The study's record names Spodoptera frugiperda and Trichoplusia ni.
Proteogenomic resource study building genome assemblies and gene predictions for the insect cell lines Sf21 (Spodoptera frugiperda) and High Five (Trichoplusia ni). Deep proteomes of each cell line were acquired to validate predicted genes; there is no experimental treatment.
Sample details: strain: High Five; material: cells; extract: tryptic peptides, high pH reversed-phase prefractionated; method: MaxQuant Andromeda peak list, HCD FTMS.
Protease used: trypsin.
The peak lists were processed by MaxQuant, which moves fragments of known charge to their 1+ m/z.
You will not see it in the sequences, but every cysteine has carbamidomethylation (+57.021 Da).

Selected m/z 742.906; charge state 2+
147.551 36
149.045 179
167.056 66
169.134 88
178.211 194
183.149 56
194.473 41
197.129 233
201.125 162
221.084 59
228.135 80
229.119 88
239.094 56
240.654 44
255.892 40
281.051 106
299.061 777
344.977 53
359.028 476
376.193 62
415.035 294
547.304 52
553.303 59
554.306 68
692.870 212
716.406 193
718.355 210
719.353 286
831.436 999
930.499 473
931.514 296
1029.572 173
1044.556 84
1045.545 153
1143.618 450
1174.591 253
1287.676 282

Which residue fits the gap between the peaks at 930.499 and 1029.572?
The gap amounts to 99.073; the matching residue is valine (V) at residue mass 99.068.

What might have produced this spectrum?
{"EVINVVDNIINSR": "almost certain, 99%"}

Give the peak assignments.
mz,ion
376.193,y3
716.406,y6
831.436,y7
930.499,y8
1029.572,y9
1143.618,y10
229.119,b2
201.125,a2

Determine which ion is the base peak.
The peak at m/z 831.436 comes from y7, that is, the last 7 residues (DNIINSR), charge 1+.